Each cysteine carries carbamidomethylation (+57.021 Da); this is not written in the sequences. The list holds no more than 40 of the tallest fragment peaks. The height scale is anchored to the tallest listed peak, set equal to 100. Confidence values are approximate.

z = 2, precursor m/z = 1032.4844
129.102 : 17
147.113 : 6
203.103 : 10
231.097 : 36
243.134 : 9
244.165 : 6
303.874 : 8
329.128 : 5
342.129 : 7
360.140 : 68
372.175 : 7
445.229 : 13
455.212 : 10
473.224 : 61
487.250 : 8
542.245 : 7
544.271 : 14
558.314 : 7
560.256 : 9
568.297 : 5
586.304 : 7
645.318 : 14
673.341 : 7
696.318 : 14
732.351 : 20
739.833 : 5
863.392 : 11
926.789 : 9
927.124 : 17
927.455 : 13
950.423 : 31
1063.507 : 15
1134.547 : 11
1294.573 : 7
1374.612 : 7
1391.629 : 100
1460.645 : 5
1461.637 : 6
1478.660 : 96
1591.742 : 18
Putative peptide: TEELISPCALSMSTGPENK
Assignment confidence: 0.99
Mods: only the fixed ones
Formula: C85H142N22O33S2
Cleavages seen: 15 of 18
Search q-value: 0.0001
Source protein: Muscular LMNA-interacting protein (MLIP, Q5VWP3)
Stretches of unproven order: T1-E2, P16-N18
Peaks accounted for:
129.10 → y1-H2O
147.11 → y1
203.10 → a2
231.10 → b2
243.13 → internal EL
329.13 → internal PCA
342.13 → b3-H2O
360.14 → b3
372.18 → internal EEL
445.23 → a4
455.21 → b4-H2O
473.22 → b4
487.25 → y4
544.27 → y5
558.31 → a5
568.30 → b5-H2O
586.30 → b5
645.32 → y6
673.34 → b6
696.32 → y13++
732.35 → y7
739.83 → y14++
863.39 → y8
950.42 → y9
1063.51 → y10
1134.55 → y11
1294.57 → y12
1374.61 → y13-NH3
1391.63 → y13
1460.65 → y14-H2O
1461.64 → y14-NH3
1478.66 → y14
1591.74 → y15

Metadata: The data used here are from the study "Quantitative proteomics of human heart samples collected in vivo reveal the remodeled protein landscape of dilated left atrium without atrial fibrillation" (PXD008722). organism=Homo sapiens. The sample: material: right atrium biopsy; clinical group: mitral valve regurgitation; fraction: 8. Proteins were proteolysed with trypsin. Instrument: Q Exactive, HCD.